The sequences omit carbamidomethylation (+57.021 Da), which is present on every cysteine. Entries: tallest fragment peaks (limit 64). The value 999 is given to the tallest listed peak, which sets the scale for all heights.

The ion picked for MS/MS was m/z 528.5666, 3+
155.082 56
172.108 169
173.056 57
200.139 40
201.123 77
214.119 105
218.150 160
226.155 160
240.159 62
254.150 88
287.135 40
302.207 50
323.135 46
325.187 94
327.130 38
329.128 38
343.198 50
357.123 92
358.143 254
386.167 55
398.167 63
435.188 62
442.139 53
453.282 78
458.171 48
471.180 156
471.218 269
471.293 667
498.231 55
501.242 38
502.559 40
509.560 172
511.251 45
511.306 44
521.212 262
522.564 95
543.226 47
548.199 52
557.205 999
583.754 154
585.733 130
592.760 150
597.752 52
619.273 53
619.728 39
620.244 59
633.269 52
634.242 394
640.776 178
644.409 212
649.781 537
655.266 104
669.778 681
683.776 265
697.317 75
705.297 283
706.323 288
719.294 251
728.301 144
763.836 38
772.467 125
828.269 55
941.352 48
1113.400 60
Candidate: GDINVCLMGDPGVAK + a calcium ion in place of two protons (+37.947 Da) (site open) (probable)
Protein match: DNA replication licensing factor MCM7 (MCM7, P38132); Position in protein: 452-466; Taxon: Saccharomyces cerevisiae
Annotation: {"b2": 173.056, "y2-H2O": 200.139, "y2-NH3": 201.123, "y2": 218.150, "PGV internal": 254.150, "PGVA internal": 325.187, "y13³⁺": 471.218, "y5": 471.293, "y14³⁺": 509.560, "parent-H2O³⁺": 522.564, "y10²⁺": 543.226, "y11-H2O²⁺": 583.754, "y11²⁺": 592.760, "y12-H2O²⁺": 640.776, "y12²⁺": 649.781, "y13-H2O²⁺": 697.317, "y13²⁺": 706.323, "y14²⁺": 763.836, "b10": 1113.400}

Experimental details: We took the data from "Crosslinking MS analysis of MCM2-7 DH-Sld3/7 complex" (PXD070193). The sample was sourced from Saccharomyces cerevisiae. Crosslinking mass spectrometry was used to check the 3D organisation of the phosphorylated MCM2-7 double hexamer bound to Sld3-Sld7, especially the flexible Sld3/7 regions, in support of cryo-EM models. A single BS3-crosslinked preparation was digested and fractionated by size exclusion chromatography, and each fraction was analysed by LC-MS/MS, with some fractions injected twice. The sample: run type: fraction series; material: purified MCM2-7 double hexamer-Sld3/Sld7 protein complex; treatment: BS3 crosslinking; dose: 5 mM BS3; extract: tryptic peptides, size exclusion enriched crosslinked peptides; fraction: SEC fraction 10. Enzymatic digestion was performed using trypsin. The instrument in this experiment was Orbitrap Fusion Lumos.